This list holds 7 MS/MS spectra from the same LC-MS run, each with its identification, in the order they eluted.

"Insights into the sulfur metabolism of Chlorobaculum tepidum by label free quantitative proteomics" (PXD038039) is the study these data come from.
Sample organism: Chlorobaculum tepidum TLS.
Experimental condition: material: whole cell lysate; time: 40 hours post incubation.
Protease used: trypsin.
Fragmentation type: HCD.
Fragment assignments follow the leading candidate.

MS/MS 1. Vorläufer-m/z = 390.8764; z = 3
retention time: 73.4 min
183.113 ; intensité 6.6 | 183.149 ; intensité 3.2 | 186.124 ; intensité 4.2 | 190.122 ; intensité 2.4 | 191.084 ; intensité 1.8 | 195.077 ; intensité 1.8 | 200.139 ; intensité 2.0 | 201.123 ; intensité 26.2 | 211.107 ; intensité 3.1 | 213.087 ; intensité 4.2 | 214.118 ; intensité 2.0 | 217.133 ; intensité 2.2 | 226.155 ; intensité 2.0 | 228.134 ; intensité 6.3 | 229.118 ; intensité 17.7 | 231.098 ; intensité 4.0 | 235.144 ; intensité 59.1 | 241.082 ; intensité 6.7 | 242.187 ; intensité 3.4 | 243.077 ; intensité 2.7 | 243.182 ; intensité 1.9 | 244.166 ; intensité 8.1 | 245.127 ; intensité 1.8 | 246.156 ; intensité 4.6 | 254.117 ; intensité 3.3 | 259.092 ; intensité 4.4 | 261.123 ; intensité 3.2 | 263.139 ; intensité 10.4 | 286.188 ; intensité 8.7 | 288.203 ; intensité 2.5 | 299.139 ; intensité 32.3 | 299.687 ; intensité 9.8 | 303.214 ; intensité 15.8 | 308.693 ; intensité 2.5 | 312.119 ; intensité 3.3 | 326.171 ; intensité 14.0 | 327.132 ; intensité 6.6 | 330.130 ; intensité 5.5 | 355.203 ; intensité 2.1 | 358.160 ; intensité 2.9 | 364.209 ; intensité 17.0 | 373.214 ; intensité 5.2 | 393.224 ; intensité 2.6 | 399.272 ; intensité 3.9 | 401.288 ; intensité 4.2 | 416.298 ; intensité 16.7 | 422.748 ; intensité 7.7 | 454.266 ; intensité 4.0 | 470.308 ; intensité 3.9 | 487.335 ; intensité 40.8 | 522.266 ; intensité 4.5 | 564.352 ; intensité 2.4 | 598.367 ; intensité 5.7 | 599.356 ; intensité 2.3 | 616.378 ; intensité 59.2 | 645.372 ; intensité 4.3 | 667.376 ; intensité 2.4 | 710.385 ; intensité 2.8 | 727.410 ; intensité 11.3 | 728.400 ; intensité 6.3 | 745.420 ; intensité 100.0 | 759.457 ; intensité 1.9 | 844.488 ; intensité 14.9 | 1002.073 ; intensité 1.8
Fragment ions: 303.214 = y2 +KR | 416.298 = y3 +L | 487.335 = y4 +A | 616.378 = y5 +E | 308.693 = y5²⁺ | 745.420 = y6 +E | 373.214 = y6²⁺ | 844.488 = y7 +V | 422.748 = y7²⁺ | 327.132 = b2 +YY | 286.188 = y2-NH3 | 399.272 = y3-NH3 | 200.139 = y3-NH3²⁺ | 470.308 = y4-NH3 | 598.367 = y5-H2O | 599.356 = y5-NH3 | 299.687 = y5-H2O²⁺ | 727.410 = y6-H2O | 728.400 = y6-NH3 | 364.209 = y6-H2O²⁺ | 299.139 = a2 | 201.123 = VE-CO internal | 211.107 = VE-H2O internal | 229.118 = VE internal | 231.098 = EE-CO internal | 235.144 = YV-CO internal | 241.082 = EE-H2O internal | 242.187 = LK internal | 259.092 = EE internal | 263.139 = YV internal | 312.119 = EEA-H2O internal | 330.130 = EEA internal | 358.160 = VEE internal
Rank 1: YYVEEALKR
Certainty: 99%
Calculated mass: 1169.6081 Da
Precursor error: -0.6 ppm
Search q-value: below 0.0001
Protein match: Acetylornithine aminotransferase (argD, P59316)
Measured neutral mass: 1169.607 Da

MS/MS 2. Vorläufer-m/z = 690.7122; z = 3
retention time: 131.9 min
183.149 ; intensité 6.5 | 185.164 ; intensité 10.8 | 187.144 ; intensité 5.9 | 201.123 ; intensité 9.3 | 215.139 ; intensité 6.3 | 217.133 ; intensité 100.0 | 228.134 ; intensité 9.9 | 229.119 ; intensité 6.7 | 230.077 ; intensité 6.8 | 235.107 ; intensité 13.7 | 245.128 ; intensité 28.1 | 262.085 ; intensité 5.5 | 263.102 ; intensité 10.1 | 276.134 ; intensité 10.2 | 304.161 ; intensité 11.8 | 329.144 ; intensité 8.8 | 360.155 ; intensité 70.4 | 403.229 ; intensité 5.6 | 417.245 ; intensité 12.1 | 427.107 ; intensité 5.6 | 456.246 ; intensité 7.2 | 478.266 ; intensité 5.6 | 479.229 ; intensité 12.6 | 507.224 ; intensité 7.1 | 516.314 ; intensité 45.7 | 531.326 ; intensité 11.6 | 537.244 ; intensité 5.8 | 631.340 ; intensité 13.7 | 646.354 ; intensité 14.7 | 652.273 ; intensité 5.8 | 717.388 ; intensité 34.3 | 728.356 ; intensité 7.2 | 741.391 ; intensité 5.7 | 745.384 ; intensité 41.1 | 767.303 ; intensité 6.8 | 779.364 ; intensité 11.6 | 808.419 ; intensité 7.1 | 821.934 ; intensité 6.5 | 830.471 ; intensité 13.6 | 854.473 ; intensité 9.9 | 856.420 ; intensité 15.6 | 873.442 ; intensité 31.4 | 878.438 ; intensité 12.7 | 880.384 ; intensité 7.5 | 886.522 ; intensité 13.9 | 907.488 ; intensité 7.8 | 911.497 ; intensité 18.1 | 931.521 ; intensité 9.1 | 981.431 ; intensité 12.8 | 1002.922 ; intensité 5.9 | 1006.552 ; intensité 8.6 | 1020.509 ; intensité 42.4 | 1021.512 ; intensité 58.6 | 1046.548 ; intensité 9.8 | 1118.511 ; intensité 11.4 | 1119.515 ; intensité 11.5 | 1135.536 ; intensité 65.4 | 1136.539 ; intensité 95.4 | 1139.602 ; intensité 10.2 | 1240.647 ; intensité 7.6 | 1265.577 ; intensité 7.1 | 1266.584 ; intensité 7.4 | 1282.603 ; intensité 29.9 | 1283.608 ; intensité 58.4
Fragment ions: 531.326 = y4 | 646.354 = y5 +D | 717.388 = y6 +A | 830.471 = y7 +L | 931.521 = y8 +T | 1046.548 = y9 +D | 741.391 = b7 | 854.473 = b8 +I | 911.497 = b9 +G | 456.246 = b9²⁺ | 1139.602 = b11 +LD | 1240.647 = b12 +T
Rank 1: TPSRIEGIGLDTLADEVRK
Certainty: 90%
Calculated mass: 2069.1117 Da
Precursor error: +1.5 ppm
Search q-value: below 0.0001
Protein match: Glutamate synthase [NADPH] large chain (gltB, Q8KFC6)
Measured neutral mass: 2069.115 Da

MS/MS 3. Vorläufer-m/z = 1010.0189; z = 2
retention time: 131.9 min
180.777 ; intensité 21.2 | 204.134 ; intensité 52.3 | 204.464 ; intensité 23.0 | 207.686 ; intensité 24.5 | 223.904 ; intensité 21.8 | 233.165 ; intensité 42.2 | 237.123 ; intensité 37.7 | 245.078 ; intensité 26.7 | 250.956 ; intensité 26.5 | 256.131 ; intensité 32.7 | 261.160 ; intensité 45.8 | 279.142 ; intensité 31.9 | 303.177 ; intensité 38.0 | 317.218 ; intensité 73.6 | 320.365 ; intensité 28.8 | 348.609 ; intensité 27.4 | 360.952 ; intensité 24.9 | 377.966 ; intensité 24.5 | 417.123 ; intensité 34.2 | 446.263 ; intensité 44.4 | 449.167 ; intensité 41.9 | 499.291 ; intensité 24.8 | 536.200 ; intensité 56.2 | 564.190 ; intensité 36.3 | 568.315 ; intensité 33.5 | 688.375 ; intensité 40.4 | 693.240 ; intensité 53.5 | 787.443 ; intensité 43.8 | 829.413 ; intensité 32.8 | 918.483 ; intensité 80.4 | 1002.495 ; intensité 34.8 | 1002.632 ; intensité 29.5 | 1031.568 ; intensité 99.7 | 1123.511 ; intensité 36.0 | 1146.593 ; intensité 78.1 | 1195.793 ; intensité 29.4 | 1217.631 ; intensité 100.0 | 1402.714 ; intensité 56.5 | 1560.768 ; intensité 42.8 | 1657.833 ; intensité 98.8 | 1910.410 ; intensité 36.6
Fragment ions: 688.375 = y6 | 787.443 = y7 +V | 918.483 = y8 +M | 1031.568 = y9 +L | 1146.593 = y10 +D | 1217.631 = y11 +A | 1402.714 = y13 +GQ | 1560.768 = y15 +GT | 1657.833 = y16 +P | 829.413 = y16²⁺ | 261.160 = b2 +FL | 233.165 = a2 | 256.131 = TPG internal
Rank 1: FLTPGTGQADLMVNQTIGR
Certainty: 99%
Calculated mass: 2018.0255 Da
Precursor error: -1.1 ppm
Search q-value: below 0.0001
Protein match: Uncharacterized protein (CT1035, Q8KDL2)
Measured neutral mass: 2018.023 Da

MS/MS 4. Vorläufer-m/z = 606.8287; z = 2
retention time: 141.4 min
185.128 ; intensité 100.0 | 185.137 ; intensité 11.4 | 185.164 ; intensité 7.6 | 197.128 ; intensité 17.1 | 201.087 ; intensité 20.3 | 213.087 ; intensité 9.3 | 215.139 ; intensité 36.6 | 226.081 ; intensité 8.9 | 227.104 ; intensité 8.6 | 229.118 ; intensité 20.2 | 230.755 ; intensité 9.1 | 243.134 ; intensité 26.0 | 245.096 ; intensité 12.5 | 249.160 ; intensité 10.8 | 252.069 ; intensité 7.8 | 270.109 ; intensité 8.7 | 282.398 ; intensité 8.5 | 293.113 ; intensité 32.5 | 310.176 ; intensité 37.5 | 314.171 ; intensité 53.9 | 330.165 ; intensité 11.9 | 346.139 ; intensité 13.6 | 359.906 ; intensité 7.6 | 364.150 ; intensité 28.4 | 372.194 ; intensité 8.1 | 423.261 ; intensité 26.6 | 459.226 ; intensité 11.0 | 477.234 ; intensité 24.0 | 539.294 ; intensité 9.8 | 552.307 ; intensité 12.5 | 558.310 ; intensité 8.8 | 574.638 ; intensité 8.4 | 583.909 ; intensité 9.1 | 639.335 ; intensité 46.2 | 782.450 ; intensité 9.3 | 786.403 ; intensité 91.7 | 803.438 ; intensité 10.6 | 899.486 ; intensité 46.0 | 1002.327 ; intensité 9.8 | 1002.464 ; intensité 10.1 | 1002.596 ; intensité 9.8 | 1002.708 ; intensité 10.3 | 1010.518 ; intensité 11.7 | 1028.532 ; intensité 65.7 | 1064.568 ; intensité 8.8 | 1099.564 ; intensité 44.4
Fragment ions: 310.176 = y2 +YK | 423.261 = y3 +L | 552.307 = y4 +E | 639.335 = y5 +S | 786.403 = y6 +F | 899.486 = y7 +I | 1028.532 = y8 +E | 1099.564 = y9 +A | 185.128 = b2 +LA | 314.171 = b3 +E | 1010.518 = y8-H2O | 201.087 = AE internal | 215.139 = EI-CO internal | 243.134 = EI internal | 330.165 = SEL internal | 346.139 = FSE-H2O internal | 364.150 = FSE internal | 477.234 = EIFS internal
Rank 1: LAEIFSELYK
Certainty: 99%
Calculated mass: 1211.6438 Da
Precursor error: -0.8 ppm
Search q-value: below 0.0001
Protein match: Glycosyl transferase (CT0225, Q8KFU6)
Measured neutral mass: 1211.643 Da

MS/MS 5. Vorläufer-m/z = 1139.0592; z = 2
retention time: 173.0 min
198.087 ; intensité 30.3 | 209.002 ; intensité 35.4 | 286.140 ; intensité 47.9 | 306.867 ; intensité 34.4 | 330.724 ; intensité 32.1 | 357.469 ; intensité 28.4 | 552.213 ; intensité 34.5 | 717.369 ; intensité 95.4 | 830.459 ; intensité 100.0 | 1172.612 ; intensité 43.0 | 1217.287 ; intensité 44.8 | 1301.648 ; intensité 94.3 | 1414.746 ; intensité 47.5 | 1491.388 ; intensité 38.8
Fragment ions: 717.369 = y7 | 830.459 = y8 +I | 1172.612 = y11 +NID | 1301.648 = y12 +E | 1414.746 = y13 +I | 286.140 = b3 +ADV
Rank 1: ADVTFEEAIENIDIGGPSMLR
Certainty: 90%
Calculated mass: 2276.0995 Da
Precursor error: +1.9 ppm
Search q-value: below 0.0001
Protein match: Bifunctional purine biosynthesis protein PurH (purH, Q8KFK6)
Measured neutral mass: 2276.104 Da

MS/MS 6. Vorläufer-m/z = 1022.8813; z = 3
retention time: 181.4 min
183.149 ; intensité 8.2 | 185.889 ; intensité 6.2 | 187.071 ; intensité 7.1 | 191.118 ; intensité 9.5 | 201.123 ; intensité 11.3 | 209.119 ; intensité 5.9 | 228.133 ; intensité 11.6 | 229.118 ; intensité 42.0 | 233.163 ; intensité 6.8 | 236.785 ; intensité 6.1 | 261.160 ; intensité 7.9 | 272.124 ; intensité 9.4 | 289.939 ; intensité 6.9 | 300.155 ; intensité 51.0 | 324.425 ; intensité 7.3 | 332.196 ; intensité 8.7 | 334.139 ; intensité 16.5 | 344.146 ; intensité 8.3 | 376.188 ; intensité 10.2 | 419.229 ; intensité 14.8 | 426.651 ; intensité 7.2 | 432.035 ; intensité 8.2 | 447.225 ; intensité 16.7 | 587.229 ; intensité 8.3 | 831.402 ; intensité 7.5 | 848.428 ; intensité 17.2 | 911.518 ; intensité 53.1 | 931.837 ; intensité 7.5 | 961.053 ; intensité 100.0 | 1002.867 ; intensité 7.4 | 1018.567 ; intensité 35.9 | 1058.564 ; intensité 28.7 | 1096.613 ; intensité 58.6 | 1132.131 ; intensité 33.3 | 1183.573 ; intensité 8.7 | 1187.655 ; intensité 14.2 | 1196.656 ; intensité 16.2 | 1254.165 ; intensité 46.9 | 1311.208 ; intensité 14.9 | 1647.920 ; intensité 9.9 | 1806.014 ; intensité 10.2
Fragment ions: 376.188 = y7²⁺ | 848.428 = y8 +P | 1058.564 = y10 +PI | 911.518 = y17²⁺ | 961.053 = y18²⁺ +V | 1018.567 = y19²⁺ +D | 1096.613 = y21²⁺ +GV | 1132.131 = y22²⁺ +A | 1196.656 = y23²⁺ +E | 1254.165 = y24²⁺ +D | 229.118 = b2 +ID | 300.155 = b3 +A | 447.225 = b4 +F | 831.402 = y8-NH3 | 1187.655 = y23-H2O²⁺ | 201.123 = a2 | 419.229 = a4 | 187.071 = DA internal | 228.133 = IN internal | 233.163 = FI-CO internal | 261.160 = FI internal | 272.124 = GVD internal | 332.196 = AFI internal | 334.139 = DAF internal
Rank 1: IDAFIDEAGVDVPGINLLRPIPGTGVFDR
Certainty: 90%
Calculated mass: 3065.6186 Da
Precursor error: +1.1 ppm
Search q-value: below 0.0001
Protein match: Bche/P-methylase family protein (CT1502, Q8KCC1)
Measured neutral mass: 3065.622 Da

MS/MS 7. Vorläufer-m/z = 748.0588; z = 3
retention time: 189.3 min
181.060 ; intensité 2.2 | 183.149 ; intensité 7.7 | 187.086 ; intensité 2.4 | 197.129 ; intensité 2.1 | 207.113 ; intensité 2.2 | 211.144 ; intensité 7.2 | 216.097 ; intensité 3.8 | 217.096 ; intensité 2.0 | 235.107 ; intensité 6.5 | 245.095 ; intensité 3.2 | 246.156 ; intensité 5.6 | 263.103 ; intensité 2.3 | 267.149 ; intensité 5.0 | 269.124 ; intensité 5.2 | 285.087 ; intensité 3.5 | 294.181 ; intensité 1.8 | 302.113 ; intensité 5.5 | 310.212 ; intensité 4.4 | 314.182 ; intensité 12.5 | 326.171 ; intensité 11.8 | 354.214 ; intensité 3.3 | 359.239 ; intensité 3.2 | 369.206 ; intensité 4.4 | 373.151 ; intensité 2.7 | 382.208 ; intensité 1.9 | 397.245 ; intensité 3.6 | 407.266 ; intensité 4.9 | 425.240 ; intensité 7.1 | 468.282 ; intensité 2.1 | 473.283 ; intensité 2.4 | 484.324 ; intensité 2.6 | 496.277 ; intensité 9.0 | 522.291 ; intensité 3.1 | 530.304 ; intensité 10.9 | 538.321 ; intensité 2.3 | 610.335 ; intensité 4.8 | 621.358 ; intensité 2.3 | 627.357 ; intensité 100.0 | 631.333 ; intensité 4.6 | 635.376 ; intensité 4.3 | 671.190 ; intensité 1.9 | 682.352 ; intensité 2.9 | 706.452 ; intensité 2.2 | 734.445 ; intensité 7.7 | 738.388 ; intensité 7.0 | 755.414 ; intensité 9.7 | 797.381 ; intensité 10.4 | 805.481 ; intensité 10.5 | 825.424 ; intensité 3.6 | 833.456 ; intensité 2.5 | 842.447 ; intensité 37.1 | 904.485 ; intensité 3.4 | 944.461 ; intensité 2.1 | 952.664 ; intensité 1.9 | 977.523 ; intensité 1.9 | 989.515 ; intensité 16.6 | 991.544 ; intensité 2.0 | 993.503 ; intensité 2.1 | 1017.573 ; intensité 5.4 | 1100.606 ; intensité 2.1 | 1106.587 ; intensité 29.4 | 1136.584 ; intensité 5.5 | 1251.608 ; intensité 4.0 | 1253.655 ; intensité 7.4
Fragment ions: 246.156 = y2 +AR | 359.239 = y3 +L | 473.283 = y4 +N | 530.304 = y5 +G | 627.357 = y6 +P | 314.182 = y6²⁺ | 755.414 = y7 +Q | 842.447 = y8 +S | 989.515 = y9 +F | 1136.584 = y10 +F | 1251.608 = y11 +D | 211.144 = b2 +LP | 310.212 = b3 +V | 407.266 = b4 +P | 635.376 = b6 +ID | 734.445 = b7 +V | 805.481 = b8 +A | 1106.587 = b10 +WD | 1253.655 = b11 +F | 610.335 = y6-NH3 | 738.388 = y7-NH3 | 825.424 = y8-NH3 | 183.149 = a2 | 706.452 = a7 | 197.129 = PV internal | 207.113 = FS-CO internal | 216.097 = SQ internal | 217.096 = FS-H2O internal | 235.107 = FS internal | 263.103 = DF internal | 269.124 = PGN internal | 294.181 = PVP internal | 302.113 = WD internal | 326.171 = PID internal | 373.151 = AWD internal | 382.208 = PGNL internal | 425.240 = VPID internal | 496.277 = PIDVA internal | 522.291 = PVPID internal | 621.358 = PVPIDV internal | 682.352 = PIDVAW internal
Rank 1: LPVPIDVAWDFFSQPGNLAR
Certainty: 99%
Calculated mass: 2241.1582 Da
Precursor error: -1.6 ppm
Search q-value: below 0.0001
Protein match: Coenzyme Q-binding protein COQ10 START domain-containing protein (CT0933, Q8KDW1)
Measured neutral mass: 2241.155 Da